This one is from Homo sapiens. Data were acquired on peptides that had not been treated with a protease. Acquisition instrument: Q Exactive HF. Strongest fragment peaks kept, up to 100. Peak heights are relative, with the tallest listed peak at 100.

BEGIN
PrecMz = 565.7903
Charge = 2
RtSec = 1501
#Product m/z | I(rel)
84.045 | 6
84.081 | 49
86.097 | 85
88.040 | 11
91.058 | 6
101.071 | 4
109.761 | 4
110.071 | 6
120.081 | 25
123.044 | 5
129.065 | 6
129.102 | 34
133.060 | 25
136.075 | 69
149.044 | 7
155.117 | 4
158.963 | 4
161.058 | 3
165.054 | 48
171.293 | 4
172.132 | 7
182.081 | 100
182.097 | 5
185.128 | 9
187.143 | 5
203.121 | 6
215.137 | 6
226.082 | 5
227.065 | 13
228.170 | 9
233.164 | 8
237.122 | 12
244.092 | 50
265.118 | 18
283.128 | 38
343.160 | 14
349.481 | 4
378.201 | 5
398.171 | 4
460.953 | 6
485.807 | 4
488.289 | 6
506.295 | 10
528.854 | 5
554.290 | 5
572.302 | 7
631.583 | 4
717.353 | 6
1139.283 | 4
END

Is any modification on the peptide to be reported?
The answer is no.

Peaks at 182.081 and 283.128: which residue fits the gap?
Gap 101.047: threonine (T), residue mass 101.048.

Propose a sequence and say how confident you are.
DQVKTYITY
Estimated probability: 99%
Alternatives: none

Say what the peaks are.
84.045: imm. Q-NH3, 84.081: imm. K-NH3, 86.097: imm. L/I, 88.040: a1, 101.071: imm. Q, 136.075: imm. Y, 182.081: y1, 187.143: int. IT-CO, 215.137: int. IT, 226.082: b2-H2O, 227.065: b2-NH3, 228.170: int. VK, 244.092: b2, 265.118: y2-H2O, 283.128: y2, 343.160: b3, 378.201: y3-H2O, 506.295: int. KTYI, 554.290: b5-H2O, 572.302: b5, 717.353: b6-H2O

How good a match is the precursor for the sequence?
Computed m/z 565.7900, giving +0.4 ppm error.

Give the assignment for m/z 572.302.
The peak at m/z 572.302 is the ion b5, which here means the first 5 residues (DQVKT), charge 1+.